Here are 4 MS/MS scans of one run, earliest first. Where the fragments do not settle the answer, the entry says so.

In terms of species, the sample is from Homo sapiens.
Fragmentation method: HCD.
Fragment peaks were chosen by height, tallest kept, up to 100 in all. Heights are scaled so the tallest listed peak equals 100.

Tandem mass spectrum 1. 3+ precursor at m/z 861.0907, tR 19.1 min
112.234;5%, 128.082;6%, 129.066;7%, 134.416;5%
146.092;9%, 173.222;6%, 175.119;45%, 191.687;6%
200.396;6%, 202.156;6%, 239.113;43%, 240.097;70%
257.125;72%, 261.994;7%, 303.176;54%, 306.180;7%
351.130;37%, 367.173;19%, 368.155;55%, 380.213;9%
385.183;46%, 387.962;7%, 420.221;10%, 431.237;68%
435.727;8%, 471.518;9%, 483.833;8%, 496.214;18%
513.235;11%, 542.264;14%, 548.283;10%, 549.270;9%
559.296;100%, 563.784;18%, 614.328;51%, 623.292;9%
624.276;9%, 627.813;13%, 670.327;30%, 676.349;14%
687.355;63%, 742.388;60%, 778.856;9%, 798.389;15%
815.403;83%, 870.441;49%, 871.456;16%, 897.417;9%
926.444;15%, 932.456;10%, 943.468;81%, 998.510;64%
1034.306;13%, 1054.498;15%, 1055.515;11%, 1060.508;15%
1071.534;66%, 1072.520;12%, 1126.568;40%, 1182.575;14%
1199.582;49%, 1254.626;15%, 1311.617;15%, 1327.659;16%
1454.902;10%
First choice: PPPPPQQQQQQQQQQQQQQQR [very strong]
Labelled peaks:
175.119  y1
257.125  int QQ
303.176  y2
385.183  int QQQ
420.221  int PPPQ
431.237  y3
542.264  y4-NH3
548.283  int PPPQQ
559.296  y4
614.328  b6
670.327  y5-NH3
687.355  y5
742.388  b7
798.389  y6-NH3
815.403  y6
870.441  b8
926.444  y7-NH3
943.468  y7
998.510  b9
1054.498  y8-NH3
1071.534  y8
1126.568  b10
1182.575  y9-NH3
1199.582  y9
1254.626  b11
1327.659  y10

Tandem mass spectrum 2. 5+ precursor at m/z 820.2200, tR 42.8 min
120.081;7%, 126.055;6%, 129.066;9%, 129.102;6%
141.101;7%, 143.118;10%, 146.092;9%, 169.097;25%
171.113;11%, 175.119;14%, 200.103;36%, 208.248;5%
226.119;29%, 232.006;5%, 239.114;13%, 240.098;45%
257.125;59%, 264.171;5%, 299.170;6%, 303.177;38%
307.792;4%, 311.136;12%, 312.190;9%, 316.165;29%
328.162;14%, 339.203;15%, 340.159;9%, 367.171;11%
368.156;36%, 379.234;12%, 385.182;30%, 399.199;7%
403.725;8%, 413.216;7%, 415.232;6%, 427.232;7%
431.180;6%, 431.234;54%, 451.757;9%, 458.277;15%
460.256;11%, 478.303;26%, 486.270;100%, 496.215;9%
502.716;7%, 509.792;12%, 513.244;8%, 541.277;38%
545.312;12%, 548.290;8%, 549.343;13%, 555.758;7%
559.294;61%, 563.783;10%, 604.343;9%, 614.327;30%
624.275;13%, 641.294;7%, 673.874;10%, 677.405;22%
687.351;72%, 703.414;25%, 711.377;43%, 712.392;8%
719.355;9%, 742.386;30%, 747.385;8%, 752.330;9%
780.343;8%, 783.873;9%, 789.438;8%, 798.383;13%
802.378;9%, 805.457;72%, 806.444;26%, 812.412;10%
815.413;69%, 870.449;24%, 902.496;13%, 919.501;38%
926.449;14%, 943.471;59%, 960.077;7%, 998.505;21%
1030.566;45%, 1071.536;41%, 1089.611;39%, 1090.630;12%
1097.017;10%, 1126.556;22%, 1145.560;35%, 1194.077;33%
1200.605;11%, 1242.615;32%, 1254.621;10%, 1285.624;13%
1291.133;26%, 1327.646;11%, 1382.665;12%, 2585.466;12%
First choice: VAPAFPQPPALVAQ(deam)QPPPPPQQQQQQQQQQQQQQQR [very weak]; or VAPAFPQPPALVAQQ(deam)PPPPPQQQQQQQQQQQQQQQR [very weak]; or VAPAFPQPPALVAQQPPPPPQQQQQQQQQQQQQQQR at M+1 [very weak]
Labelled peaks for the first candidate:
120.081  imm. F
141.101  int AP-CO
143.118  a2
169.097  int AP
171.113  b2
175.119  y1
226.119  int PQ
257.125  int QQ
303.177  y2
316.165  int PAF
339.203  b4
379.234  int PPAL
385.182  int QQQ
413.216  int PAFP
431.234  y3
458.277  a5
478.303  int PPALV
486.270  b5
513.244  int QQQQ
541.277  int PAFPQ
549.343  int PPALVA
559.294  y4
604.343  int PQPPAL
614.327  int PPPPPQ
687.351  y5
711.377  b7
783.873  y12-NH3^2+
798.383  y6-NH3
815.413  y6
926.449  y7-NH3
943.471  y7
1071.536  y8
1089.611  b11
1097.017  y17^2+
1145.560  y18^2+
1194.077  y19^2+
1242.615  y20^2+
1291.133  y21^2+
1327.646  y10

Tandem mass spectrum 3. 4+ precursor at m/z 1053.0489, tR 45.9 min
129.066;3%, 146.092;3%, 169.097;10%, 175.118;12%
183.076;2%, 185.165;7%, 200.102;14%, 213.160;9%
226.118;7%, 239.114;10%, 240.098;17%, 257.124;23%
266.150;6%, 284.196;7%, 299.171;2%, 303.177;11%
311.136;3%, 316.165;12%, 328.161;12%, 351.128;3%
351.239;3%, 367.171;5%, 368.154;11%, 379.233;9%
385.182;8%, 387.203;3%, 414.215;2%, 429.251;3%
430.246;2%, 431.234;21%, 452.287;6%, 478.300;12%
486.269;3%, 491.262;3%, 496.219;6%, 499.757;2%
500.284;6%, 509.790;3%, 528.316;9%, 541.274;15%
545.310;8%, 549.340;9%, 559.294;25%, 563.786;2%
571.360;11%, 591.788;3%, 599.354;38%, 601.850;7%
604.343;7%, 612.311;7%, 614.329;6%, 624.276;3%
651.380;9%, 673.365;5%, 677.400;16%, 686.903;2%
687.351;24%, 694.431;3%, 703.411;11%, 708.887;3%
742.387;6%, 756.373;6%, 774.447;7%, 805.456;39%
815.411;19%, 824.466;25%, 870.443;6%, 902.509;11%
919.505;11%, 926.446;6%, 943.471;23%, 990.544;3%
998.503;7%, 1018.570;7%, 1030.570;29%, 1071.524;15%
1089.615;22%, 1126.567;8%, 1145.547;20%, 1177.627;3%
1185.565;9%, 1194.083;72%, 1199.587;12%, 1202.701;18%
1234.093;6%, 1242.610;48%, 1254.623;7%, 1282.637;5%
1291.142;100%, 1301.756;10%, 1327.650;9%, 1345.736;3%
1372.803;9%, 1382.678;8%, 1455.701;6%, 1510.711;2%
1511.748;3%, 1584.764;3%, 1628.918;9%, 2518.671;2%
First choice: LVAPAFPQPPALVAQQPPPPPQQQQQQQQQQQQQQQR [very strong]
Labelled peaks:
169.097  int AP
175.118  y1
185.165  a2
200.102  int AQ
213.160  b2
226.118  int PQ
257.124  int QQ
266.150  int PPA
284.196  b3
299.171  int VAQ
303.177  y2
316.165  int PAF
328.161  int AQQ
379.233  int PPAL
385.182  int QQQ
387.203  int APAF
414.215  y3-NH3
431.234  y3
452.287  b5
478.300  int PPALV
486.269  int PPPPP
491.262  int PQPPA
541.274  int PAFPQ
549.340  int PPALVA
559.294  y4
571.360  a6
591.788  y9-NH3^2+
599.354  b6
604.343  int PQPPAL
614.329  int PPPPPQ
687.351  y5
815.411  y6
824.466  b8
926.446  y7-NH3
943.471  y7
1018.570  b10
1071.524  y8
1089.615  b11
1145.547  y18^2+
1185.565  y19-NH3^2+
1194.083  y19^2+
1199.587  y9
1202.701  b12
1234.093  y20-NH3^2+
1242.610  y20^2+
1282.637  y21-NH3^2+
1291.142  y21^2+
1301.756  b13
1327.650  y10
1372.803  b14
1455.701  y11
1628.918  b16

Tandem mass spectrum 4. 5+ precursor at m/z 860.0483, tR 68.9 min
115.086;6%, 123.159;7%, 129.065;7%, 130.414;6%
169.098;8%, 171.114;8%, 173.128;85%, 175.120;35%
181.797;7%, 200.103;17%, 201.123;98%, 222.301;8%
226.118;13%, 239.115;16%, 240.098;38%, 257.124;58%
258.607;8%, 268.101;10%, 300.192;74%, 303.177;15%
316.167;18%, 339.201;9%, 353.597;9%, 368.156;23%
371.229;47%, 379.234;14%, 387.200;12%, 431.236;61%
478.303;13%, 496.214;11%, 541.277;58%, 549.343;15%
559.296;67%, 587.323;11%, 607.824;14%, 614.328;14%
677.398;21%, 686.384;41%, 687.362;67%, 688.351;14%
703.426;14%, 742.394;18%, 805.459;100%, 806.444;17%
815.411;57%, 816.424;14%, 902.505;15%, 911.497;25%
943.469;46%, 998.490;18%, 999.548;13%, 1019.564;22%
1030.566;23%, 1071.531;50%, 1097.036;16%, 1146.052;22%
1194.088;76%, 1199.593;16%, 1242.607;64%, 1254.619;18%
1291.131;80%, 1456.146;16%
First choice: SLVAPAFPQPPALVAQQPPPPPQQQQQQQQQQQQQQQR [strong]
Labelled peaks:
169.098  int AP
171.114  int VA
173.128  a2
175.120  y1
200.103  int AQ
201.123  b2
226.118  int PQ
257.124  int QQ
300.192  b3
303.177  y2
316.167  int PAF
339.201  int VAPA
371.229  b4
379.234  int PPAL
387.200  int APAF
431.236  y3
478.303  int PPALV
541.277  int PAFPQ
549.343  int PPALVA
559.296  y4
614.328  int PPPPPQ
686.384  b7
687.362  y5
815.411  y6
911.497  b9
943.469  y7
1071.531  y8
1097.036  y17^2+
1194.088  y19^2+
1199.593  y9
1242.607  y20^2+
1291.131  y21^2+